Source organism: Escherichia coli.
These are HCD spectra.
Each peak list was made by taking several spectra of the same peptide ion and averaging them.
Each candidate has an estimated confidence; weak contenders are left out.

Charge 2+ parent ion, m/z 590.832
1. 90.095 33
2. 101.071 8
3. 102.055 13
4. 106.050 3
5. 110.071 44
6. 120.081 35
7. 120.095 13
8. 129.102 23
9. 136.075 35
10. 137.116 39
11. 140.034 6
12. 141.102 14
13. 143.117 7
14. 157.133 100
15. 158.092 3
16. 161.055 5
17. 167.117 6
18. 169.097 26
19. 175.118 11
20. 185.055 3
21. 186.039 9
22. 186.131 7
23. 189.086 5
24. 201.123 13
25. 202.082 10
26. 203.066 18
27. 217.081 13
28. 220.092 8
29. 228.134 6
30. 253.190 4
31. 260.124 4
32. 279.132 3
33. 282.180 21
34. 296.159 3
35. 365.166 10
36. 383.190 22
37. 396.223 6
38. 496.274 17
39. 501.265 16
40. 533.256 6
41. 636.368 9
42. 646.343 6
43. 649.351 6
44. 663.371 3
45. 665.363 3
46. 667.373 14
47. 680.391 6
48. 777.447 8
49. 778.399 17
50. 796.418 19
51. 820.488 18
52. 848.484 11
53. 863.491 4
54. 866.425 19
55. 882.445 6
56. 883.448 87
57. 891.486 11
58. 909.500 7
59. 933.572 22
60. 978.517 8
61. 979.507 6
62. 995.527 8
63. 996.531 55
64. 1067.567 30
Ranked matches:
1. IAISER[Label:13C(6)15N(4)]PALNS	0.99
Mods: a heavy SILAC label on R6
Molecular formula: C44[13C]6H87N11[15N]4O17
Calculated monoisotopic mass: 1179.6487 Da
Bonds covered: 10 of 10
Protein's organism: Escherichia coli
Order not fixed by the main ion series: none
Identified fragments:
102.055  Imm-E
106.050  y1
141.102  int(PA-28)
157.133  a2
167.117  b2-18
169.097  int(PA)
189.086  int(SE-28)
201.123  int(IS)
202.082  y2-18
203.066  y2-17
217.081  int(SE)
220.092  y2
228.134  int(LN)
282.180  int(PAL)
296.159  int(ER[Label:13C(6)15N(4)])
383.190  int(SER[Label:13C(6)15N(4)])
396.223  int(PALN)
496.274  b5-18
501.265  y5
663.371  b6-17
667.373  y6
680.391  b6
777.447  b7
778.399  y7-18
796.418  y7
820.488  a8
848.484  b8
866.425  y8-17
883.448  y8
978.517  y9-18
979.507  y9-17
996.531  y9
1067.567  y10